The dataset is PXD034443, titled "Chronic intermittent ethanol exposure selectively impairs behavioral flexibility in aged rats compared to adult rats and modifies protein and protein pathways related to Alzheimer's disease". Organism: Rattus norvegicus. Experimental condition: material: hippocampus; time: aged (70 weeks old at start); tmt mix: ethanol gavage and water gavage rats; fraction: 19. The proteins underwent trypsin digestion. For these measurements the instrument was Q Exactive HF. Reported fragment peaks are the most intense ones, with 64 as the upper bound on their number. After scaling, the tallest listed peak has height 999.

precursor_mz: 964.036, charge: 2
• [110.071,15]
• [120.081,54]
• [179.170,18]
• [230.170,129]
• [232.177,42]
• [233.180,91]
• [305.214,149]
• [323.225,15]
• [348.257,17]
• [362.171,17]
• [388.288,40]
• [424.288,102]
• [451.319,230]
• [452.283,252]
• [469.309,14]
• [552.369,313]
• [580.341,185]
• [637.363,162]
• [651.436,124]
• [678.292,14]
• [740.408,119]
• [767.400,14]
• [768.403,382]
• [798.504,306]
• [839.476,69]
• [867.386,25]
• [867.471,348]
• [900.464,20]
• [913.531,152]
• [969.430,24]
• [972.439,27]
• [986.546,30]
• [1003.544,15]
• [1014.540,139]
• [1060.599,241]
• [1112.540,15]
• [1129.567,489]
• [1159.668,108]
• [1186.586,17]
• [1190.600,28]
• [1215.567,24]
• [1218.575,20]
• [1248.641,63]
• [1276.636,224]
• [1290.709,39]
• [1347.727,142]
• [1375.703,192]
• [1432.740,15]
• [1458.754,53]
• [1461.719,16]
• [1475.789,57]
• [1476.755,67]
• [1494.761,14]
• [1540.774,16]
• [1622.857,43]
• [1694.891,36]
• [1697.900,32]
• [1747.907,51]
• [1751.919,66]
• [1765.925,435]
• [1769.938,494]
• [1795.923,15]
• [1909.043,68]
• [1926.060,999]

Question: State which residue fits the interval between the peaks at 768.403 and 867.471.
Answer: Here the gap is 99.068, a match for valine (V) with its residue mass of 99.068.

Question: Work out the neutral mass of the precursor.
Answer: Using (m/z − 1.00728) × 2, the mass is 1926.057 Da.

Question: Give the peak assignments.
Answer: b7 at 1129.567, b4 at 768.403, b5 at 867.471, y2 at 552.369, y4 at 798.504, b1 at 452.283, y6 at 1060.599, y1 at 451.319, b8 at 1276.636, b9 at 1375.703, b2 at 580.341, b3 at 637.363, y5 at 913.531, intact tag at 305.214, y9 at 1347.727, b6 at 1014.540, y3 at 651.436, a4 at 740.408, y7 at 1159.668, a1 at 424.288, a5 at 839.476, b10 at 1476.755, a8 at 1248.641, y10 at 1475.789, imm F at 120.081, y8 at 1290.709, a6 at 986.546, int VFD at 362.171, b7-NH3 at 1112.540

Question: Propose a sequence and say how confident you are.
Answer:
1. [TMTpro]-FQGMVFDFVTK[TMTpro] (0.99)

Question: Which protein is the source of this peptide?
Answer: Sodium channel protein type 2 subunit alpha (Scn2a, P04775), residues 1520 to 1530.

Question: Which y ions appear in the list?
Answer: y1, y2, y3, y4, y5, y6, y7, y8, y9 and y10.